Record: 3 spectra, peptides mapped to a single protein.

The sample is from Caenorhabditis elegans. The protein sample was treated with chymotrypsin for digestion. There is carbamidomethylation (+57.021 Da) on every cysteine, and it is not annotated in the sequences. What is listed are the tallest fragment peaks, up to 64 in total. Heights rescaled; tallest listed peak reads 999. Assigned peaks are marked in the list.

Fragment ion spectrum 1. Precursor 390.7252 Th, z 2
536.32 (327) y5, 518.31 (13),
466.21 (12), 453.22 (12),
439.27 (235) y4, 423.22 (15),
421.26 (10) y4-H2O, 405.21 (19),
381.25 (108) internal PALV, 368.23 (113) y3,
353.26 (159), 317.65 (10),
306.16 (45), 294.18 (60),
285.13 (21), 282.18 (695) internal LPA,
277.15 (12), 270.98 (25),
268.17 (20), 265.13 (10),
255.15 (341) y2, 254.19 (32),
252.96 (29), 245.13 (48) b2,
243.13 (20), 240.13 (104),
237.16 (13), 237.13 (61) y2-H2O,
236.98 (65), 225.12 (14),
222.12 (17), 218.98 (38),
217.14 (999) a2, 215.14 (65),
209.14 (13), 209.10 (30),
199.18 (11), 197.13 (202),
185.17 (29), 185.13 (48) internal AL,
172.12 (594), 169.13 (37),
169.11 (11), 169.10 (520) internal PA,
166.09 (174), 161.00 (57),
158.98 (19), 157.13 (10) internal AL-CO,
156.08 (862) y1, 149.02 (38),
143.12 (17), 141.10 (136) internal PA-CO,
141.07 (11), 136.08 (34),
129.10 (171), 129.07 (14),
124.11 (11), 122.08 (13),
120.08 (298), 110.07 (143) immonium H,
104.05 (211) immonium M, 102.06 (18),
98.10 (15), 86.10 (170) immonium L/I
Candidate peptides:
  MLPALVH [high]

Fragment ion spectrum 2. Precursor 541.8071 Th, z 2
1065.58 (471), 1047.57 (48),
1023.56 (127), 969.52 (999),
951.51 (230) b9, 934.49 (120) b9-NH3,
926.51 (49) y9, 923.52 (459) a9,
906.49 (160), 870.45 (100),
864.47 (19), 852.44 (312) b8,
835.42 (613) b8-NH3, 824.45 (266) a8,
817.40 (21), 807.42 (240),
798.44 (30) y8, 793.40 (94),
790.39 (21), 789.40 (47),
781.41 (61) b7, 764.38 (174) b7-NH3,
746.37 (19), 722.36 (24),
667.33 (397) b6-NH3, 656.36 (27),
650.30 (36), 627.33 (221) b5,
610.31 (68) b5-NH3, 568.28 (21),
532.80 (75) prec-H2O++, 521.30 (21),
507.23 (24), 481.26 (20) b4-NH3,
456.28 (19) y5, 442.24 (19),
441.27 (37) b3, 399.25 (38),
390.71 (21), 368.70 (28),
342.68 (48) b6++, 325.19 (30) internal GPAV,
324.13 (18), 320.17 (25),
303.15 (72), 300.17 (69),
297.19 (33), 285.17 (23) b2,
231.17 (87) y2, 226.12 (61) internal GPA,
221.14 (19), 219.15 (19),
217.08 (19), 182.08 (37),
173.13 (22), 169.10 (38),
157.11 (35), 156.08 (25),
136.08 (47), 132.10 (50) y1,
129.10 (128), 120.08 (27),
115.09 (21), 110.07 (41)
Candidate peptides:
  RQRGEGPAVL [high]

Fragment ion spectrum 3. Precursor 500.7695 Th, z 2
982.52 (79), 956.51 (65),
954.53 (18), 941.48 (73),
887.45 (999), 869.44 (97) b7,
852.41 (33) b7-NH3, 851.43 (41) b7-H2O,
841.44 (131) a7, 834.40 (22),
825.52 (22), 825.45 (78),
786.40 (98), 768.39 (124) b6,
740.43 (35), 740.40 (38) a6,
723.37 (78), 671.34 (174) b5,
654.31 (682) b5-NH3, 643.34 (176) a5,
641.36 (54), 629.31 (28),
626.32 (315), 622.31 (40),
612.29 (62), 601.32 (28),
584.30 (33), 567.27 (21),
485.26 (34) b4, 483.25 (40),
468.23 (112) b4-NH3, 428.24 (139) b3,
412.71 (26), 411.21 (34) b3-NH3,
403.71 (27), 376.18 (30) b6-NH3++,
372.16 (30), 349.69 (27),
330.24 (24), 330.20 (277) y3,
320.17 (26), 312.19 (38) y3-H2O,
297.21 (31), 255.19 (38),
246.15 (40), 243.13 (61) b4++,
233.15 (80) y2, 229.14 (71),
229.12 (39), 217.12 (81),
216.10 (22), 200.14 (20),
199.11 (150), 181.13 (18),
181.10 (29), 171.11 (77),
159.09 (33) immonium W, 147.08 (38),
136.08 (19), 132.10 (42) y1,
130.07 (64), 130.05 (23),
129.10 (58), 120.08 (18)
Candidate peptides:
  RRDGWPTL [high]

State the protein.
RNA helicase (ddx-17, Q9XUW5).

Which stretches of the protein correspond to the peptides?
MLPALVH (184-190), RQRGEGPAVL (197-206), RRDGWPTL (397-404).

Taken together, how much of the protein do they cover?
25 of 561 residues covered (4%).